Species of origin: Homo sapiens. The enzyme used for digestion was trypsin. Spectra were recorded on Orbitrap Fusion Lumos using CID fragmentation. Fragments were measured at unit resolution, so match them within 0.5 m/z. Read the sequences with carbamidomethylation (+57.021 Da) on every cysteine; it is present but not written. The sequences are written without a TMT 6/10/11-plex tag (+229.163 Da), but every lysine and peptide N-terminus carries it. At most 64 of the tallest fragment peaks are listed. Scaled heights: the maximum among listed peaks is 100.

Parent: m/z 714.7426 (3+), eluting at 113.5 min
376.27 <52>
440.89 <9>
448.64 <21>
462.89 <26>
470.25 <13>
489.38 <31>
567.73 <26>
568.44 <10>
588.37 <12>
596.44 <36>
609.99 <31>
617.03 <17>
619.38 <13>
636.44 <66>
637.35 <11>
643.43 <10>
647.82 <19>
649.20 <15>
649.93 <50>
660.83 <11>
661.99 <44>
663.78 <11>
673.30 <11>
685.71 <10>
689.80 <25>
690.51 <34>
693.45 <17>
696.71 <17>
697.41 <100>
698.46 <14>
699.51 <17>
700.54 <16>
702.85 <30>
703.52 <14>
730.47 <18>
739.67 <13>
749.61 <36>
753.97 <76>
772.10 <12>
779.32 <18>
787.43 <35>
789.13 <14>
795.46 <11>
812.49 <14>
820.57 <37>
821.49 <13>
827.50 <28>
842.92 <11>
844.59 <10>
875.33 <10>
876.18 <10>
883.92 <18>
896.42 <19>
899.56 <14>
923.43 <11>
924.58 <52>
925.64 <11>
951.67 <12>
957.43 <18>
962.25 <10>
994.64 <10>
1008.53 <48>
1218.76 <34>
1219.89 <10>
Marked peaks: 376.27 y1 +K | 489.38 y2 +L | 636.44 y3 +F | 749.61 y4 +I | 820.57 y5 +A | 951.67 y6 +M | 1008.53 y7 +G | 1218.76 y9 +PL | 609.99 y9^2 | 842.92 y13^2 | 899.56 y14^2 +L | 673.30 b4 | 787.43 b5 +N | 924.58 b6 +H | 462.89 b6^2 | 567.73 b8^2 +PL | 596.44 b9^2 +G | 661.99 b10^2 +M | 697.41 b11^2 +A | 753.97 b12^2 +I | 827.50 b13^2 +F | 883.92 b14^2 +L | 619.38 y3-NH3 | 637.35 y3 13C | 821.49 y5 13C | 925.64 b6 13C | 1219.89 y9 13C
First choice: DLSQNHPLGMAIFLK - almost certain
Share of listed intensity explained: 60%
Cleavages seen: 12 of 14
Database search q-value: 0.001
Protein: Fatty acid synthase (FASN, P49327)
Location: 1773-1787
Species: Homo sapiens
Neutral mass: 2141.206 Da
Order not shown by the fragments: S3-Q4, P7-L8